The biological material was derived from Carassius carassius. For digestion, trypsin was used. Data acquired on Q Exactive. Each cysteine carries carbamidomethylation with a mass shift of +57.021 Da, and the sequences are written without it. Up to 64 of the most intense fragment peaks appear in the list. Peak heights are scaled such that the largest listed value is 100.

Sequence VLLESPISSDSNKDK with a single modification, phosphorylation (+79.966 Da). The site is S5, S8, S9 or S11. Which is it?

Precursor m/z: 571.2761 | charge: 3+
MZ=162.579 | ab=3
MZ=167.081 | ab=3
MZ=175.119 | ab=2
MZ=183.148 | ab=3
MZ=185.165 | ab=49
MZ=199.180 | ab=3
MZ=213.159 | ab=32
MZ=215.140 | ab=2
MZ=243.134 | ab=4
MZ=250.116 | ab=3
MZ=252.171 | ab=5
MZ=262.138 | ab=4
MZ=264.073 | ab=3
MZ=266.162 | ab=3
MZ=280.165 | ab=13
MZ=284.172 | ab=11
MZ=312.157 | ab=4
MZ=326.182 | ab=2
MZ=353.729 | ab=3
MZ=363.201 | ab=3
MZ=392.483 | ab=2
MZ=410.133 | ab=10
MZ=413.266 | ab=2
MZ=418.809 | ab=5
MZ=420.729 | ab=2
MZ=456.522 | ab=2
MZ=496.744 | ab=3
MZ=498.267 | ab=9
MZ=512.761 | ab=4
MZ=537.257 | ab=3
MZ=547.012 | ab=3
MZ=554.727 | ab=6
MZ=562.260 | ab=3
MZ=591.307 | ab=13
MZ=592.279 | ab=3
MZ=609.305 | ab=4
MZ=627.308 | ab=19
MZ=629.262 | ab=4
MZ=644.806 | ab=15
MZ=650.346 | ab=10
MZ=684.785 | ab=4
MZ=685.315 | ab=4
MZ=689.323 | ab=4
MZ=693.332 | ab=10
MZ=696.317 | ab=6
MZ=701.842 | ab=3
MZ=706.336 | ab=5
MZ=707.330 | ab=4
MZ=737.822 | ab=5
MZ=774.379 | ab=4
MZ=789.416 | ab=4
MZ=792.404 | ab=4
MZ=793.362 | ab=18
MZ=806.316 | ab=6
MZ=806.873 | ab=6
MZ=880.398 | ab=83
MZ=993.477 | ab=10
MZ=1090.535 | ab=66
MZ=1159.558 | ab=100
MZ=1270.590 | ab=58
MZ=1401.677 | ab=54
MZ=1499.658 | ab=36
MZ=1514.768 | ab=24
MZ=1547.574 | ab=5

Assigned site S5: VLLES[Phospho]PISSDSNKDK. The site that agrees with y8 at 880.398, y9 at 993.477 and y10 at 1090.535 is S5 and not S8. The ion evidence from y7 at 793.362, y8 at 880.398 and y10 at 1090.535 matches a modified S5 and not a modification on S9. The ions y7 at 793.362, y8 at 880.398 and y10 at 1090.535 fit S5 and not S11.

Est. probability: 99%
What each peak is:
* 185.165 = a2
* 213.159 = b2
* 215.140 = internal LE-CO
* 243.134 = internal LE
* 262.138 = y2
* 410.133 = internal LES[Phospho]
* 537.257 = y10-NH3^2
* 591.307 = y5
* 629.262 = y11^2
* 644.806 = y12-H3PO4^2
* 684.785 = y12-H2O^2
* 706.336 = y6
* 793.362 = y7
* 806.873 = y14^2
* 880.398 = y8
* 993.477 = y9
* 1090.535 = y10
* 1159.558 = y11-H3PO4
* 1401.677 = y13-H3PO4
* 1499.658 = y13
* 1514.768 = y14-H3PO4